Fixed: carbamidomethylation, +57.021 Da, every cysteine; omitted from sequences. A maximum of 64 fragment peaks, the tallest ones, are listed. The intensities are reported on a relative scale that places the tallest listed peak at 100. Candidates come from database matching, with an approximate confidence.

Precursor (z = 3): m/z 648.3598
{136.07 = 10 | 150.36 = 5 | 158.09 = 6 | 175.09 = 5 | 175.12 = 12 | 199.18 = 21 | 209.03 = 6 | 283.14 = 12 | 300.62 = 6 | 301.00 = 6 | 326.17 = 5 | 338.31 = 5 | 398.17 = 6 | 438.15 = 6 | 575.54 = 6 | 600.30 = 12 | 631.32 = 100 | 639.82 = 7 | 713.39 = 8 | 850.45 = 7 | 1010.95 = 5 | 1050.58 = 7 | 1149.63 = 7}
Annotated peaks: 199.18 [a2], 283.14 [int(PGQ)], 398.17 [int(PGQD)], 600.30 [y6], 713.39 [y7], 850.45 [y8], 1050.58 [y10], 1149.63 [y11]
Ranking:
1. IIPGQDGIVTVHIGGTTHK, probable, 90%
Modified residues: none
Precursor error: -3.1 ppm
Backbone bonds with an ion: 5 of 18
Organism: Nitrospira moscoviensis
Order not shown by the fragments: I1-I8, T10-V11, G14-K19

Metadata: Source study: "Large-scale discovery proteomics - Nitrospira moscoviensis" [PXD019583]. The sample was taken from Nitrospira moscoviensis. Sample details: run type: fraction series; strain: M-1; genome: NZ_CP011801.1; material: cells; medium: NOB mineral salts medium with nitrite; setting: membrane bioreactor, steady state; extract: soluble protein fraction, high pH reversed-phase fractionated; fraction: high pH fraction 8. Proteolysis was carried out with trypsin. The experiment used Q Exactive as its mass spectrometer.